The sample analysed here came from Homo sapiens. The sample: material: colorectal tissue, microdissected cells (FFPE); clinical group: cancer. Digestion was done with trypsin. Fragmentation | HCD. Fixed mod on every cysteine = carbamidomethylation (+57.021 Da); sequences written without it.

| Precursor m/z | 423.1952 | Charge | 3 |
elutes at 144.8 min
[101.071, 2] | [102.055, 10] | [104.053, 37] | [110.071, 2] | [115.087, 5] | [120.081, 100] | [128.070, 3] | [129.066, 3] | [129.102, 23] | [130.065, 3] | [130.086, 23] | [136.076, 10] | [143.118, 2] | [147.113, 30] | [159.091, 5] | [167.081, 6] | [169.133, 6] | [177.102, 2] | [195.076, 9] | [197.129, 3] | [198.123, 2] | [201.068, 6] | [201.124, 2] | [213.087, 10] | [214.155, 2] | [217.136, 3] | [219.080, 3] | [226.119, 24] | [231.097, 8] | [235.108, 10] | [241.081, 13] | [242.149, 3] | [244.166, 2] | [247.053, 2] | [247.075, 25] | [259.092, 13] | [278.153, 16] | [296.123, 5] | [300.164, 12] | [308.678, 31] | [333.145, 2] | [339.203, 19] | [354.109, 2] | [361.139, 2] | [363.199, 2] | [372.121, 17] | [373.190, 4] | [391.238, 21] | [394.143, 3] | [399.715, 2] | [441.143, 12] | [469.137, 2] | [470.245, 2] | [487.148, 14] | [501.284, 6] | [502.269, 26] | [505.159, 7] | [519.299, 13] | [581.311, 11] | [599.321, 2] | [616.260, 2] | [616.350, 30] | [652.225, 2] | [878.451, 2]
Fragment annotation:
ion	m/z
immonium F	120.081
immonium M	104.053
y5^2	308.678
y1	147.113
y5	616.350
y4-NH3	502.269
internal MD	247.075
internal PQ	226.119
y1-NH3	130.086
y1-H2O	129.102
y3	391.238
internal PQL	339.203
b3-H2O	372.121
y2	278.153
b4-H2O	487.148
b2	259.092
y4	519.299
b2-H2O	241.081
y5-NH3^2	300.164
a1	102.055
a2	231.097
b4	505.159
y4-H2O	501.284
internal FPQ	373.190
internal QL	242.149
internal MDF	394.143
internal MD-CO	219.080
internal QL-CO	214.155
immonium Q	101.071
y5-NH3	599.321
b5	652.225
internal PQ-CO	198.123
internal PQLM	470.245
y7	878.451
Candidate peptides:
#1 EEMDFPQLMK - 99%
Formula: C55H86N12O18S2
Theoretical neutral mass: 1266.5624 Da
Matched intensity: 80%
From protein: Eukaryotic translation initiation factor 3 subunit D (EIF3D, O15371)
Residues: 172-181
Order taken from the database: none